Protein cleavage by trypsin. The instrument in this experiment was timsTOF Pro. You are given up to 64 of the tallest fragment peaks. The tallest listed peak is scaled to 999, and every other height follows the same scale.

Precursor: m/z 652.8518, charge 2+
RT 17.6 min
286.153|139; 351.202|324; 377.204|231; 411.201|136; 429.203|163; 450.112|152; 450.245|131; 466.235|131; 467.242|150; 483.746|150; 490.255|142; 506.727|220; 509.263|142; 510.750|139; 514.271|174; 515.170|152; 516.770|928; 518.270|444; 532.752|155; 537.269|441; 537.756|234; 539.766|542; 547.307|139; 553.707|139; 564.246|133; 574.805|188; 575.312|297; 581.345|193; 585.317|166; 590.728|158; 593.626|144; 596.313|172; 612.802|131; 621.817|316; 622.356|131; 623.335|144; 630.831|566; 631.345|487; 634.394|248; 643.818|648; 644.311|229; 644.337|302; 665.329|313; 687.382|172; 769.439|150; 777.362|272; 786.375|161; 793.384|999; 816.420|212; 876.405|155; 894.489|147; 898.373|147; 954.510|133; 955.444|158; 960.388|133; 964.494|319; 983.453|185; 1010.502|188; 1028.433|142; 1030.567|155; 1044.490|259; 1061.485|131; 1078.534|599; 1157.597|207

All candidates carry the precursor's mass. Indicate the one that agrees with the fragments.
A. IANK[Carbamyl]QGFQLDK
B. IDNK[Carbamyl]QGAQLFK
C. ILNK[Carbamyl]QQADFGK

Candidate C: ILNK[Carbamyl]QQADFGK. The b and y ion matches total 1 for A, 2 for B and 10 for C.

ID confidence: 90%
Peak assignments: 351.202 [y3] | 466.235 [y4] | 537.269 [y5] | 539.766 [y9++] | 596.313 [y10++] | 622.356 [b5-H2O] | 644.337 [precursor-NH3++] | 665.329 [y6] | 793.384 [y7] | 954.510 [b8] | 964.494 [y8] | 1061.485 [y9-NH3] | 1078.534 [y9]